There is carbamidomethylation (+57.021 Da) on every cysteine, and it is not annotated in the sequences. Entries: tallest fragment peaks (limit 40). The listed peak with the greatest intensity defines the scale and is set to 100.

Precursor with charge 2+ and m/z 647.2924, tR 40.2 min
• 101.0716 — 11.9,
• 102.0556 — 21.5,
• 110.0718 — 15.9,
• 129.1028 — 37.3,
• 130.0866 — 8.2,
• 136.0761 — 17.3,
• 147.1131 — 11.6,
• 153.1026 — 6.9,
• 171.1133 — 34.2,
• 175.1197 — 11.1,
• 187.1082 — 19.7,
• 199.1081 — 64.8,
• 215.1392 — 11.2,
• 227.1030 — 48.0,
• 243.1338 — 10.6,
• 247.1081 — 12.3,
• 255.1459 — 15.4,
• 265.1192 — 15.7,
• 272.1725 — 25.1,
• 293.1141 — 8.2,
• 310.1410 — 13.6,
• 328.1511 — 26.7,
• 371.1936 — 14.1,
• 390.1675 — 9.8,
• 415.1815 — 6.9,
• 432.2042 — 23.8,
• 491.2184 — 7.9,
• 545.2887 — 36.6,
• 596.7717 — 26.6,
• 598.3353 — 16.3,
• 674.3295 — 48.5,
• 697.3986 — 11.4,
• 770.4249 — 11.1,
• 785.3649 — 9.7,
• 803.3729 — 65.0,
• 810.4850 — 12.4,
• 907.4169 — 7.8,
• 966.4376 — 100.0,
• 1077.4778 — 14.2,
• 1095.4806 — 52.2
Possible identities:
- TPEYEELCPR (almost certain)
Mods: only the fixed ones; Precursor error: -0.4 ppm; Matched intensity: 79%; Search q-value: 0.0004; Organism: Homo sapiens; Neutral mass: 1292.570 Da; Cleavage: one end was not made by the enzyme; Order taken from the database: none
Fragment assignments: immonium E (102.0556), immonium Y (136.0761), a2 (171.1133), y1 (175.1197), b2 (199.1081), int. EL-CO (215.1392), int. PE (227.1030), int. EL (243.1338), y2-NH3 (255.1459), int. EY-CO (265.1192), y2 (272.1725), int. EY (293.1141), b3-H2O (310.1410), b3 (328.1511), int. PEY (390.1675), y3-NH3 (415.1815), y3 (432.2042), b4 (491.2184), y4 (545.2887), y9++ (596.7717), y5 (674.3295), y6-H2O (785.3649), y6 (803.3729), y7 (966.4376), y8-H2O (1077.4778), y8 (1095.4806)

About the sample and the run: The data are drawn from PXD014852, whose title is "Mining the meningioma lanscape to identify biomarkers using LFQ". The analysed material came from Homo sapiens. Snap-frozen tissue washed in PBS, lysed in 8 M urea with sonication, trypsin digested, C18 cleanup; 1 µg peptides on nano-LC Q Exactive, 240 min gradient, label-free DDA. The sample: material: brain tumor tissue; clinical group: meningioma. Cleaved with trypsin. Recorded with HCD fragmentation (instrument: Q Exactive).